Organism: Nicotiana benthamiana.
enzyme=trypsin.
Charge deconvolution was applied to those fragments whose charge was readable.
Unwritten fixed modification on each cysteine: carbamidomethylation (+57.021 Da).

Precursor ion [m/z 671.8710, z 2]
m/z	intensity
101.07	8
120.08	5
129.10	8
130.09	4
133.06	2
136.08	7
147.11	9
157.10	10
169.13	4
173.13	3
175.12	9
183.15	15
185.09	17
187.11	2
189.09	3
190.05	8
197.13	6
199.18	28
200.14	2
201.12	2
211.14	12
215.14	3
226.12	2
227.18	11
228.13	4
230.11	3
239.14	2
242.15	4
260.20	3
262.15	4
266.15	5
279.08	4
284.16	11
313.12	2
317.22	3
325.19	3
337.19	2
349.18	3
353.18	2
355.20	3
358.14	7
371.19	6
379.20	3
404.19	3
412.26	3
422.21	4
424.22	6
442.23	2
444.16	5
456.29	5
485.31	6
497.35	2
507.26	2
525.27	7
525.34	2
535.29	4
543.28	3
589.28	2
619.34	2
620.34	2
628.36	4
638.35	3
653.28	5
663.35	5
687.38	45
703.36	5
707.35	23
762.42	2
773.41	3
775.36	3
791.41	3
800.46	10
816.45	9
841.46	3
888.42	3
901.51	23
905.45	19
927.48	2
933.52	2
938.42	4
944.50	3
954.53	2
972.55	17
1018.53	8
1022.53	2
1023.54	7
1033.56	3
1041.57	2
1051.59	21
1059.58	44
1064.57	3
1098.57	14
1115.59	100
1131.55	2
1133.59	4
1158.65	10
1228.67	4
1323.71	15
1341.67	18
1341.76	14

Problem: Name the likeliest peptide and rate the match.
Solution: SPVSATLPQISSR, 0.99

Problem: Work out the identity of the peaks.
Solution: 101.07 -> imm(Q), 157.10 -> a2, 175.12 -> y1, 185.09 -> b2, 262.15 -> y2, 266.15 -> b3-18, 284.16 -> b3, 349.18 -> y3, 353.18 -> b4-18, 355.20 -> PVSA internal, 371.19 -> b4, 424.22 -> b5-18, 442.23 -> b5, 525.27 -> b6-18, 543.28 -> b6, 619.34 -> y12-18^2, 628.36 -> y12^2, 638.35 -> b7-18, 663.35 -> precursor-17^2, 687.38 -> y6, 800.46 -> y7, 901.51 -> y8, 954.53 -> y9-18, 972.55 -> y9, 1041.57 -> y10-18, 1059.58 -> y10, 1064.57 -> b11-17, 1158.65 -> y11

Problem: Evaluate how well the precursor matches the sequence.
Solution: The m/z calculates to 671.8699, so the error is +1.7 ppm.